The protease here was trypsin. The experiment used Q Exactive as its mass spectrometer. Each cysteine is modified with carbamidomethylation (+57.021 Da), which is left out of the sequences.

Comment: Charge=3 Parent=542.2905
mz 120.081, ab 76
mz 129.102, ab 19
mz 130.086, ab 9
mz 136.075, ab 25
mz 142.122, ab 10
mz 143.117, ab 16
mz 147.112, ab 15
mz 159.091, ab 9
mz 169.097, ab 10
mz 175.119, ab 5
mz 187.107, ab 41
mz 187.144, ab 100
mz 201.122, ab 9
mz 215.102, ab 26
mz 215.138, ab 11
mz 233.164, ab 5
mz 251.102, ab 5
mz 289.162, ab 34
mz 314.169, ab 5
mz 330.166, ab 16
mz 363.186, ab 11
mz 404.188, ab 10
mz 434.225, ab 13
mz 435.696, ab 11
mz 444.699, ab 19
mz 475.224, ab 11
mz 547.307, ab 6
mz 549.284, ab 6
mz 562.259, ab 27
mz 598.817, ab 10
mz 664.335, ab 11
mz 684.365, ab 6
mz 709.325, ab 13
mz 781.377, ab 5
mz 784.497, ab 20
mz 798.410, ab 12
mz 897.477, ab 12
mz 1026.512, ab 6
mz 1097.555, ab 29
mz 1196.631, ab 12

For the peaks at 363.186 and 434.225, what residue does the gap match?
Gap 71.039: alanine (A), residue mass 71.037.

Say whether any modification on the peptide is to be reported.
None.

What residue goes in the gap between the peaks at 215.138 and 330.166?
The two peaks differ by 115.028; this matches aspartate (D), residue mass 115.027.

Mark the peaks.
- 129.10: y1-H2O
- 130.09: y1-NH3
- 147.11: y1
- 187.14: a2
- 215.14: b2
- 314.17: internal DVV
- 330.17: b3
- 363.19: y3
- 434.23: y4
- 547.31: y5
- 549.28: y10^2
- 598.82: y11^2
- 684.37: y6
- 781.38: y7-NH3
- 798.41: y7
- 897.48: y8
- 1026.51: y9
- 1097.56: y10
- 1196.63: y11

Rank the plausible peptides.
  TIDVVAEVNHLASEK	firm

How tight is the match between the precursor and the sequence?
Computed m/z 542.2895, giving +1.8 ppm error.

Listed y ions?
y1, y3, y4, y5, y6, y7, y8, y9, y10 and y11.